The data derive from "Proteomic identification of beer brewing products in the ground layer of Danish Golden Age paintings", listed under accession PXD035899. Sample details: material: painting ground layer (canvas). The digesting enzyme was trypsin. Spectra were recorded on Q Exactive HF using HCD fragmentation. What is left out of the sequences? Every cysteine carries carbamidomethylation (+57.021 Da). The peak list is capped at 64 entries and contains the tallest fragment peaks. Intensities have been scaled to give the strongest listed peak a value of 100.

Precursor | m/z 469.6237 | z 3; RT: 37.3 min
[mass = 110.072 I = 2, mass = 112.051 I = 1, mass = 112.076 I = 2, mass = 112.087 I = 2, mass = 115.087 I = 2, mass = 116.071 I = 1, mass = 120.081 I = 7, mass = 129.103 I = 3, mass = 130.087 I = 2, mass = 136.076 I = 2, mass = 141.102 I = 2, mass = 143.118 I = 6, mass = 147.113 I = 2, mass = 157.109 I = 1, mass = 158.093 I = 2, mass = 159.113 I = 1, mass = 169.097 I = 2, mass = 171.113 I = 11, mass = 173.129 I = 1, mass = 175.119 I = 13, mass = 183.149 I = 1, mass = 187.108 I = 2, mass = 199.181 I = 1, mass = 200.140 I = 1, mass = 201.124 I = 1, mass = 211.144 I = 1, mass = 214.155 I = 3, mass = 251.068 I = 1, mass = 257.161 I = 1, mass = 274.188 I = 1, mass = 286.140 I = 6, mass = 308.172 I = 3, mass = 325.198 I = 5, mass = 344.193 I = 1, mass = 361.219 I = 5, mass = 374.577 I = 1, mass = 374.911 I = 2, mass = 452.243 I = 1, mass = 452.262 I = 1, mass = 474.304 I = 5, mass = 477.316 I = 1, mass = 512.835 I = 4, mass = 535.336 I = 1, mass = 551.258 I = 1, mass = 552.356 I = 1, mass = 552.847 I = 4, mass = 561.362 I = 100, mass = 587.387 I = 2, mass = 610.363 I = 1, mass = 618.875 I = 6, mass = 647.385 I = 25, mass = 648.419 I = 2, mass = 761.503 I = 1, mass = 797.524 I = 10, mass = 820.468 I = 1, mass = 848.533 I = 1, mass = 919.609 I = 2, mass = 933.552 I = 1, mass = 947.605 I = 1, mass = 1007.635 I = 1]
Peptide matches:
- LGDPARPLLLSVR 99%
Molecular formula: C63H111N19O17; Calculated monoisotopic mass: 1405.8405 Da; Mass error: +6.2 ppm; Bonds covered: 11 of 12; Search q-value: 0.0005; Precursor neutral mass: 1405.849 Da
What each peak is:
ion	m/z
y1	175.119
y2	274.188
y3	361.219
y4	474.304
y5	587.387
y7	797.524
y8++	477.316
y9++	512.835
y10++	561.362
y10+++	374.577
y11++	618.875
y12++	647.385
b2	171.113
b3	286.140
b8	820.468
b9	933.552
y1-H2O	157.109
y1-NH3	158.093
y2-NH3	257.161
y3-NH3	344.193
y9-NH3	1007.635
y10-H2O++	552.356
y10-NH3++	552.847
y11-NH3++	610.363
a2	143.118
int(PA-CO)	141.102
int(SV-CO)	159.113
int(PA)	169.097
int(LS-CO)	173.129
int(PL-CO)	183.149
int(SV)	187.108
int(LS)	201.124
int(PL)	211.144
int(PAR)	325.198
int(PARPL)	535.336
int(PARPLL)	648.419
imm. R-NH3	112.087
y10+++ 13C	374.911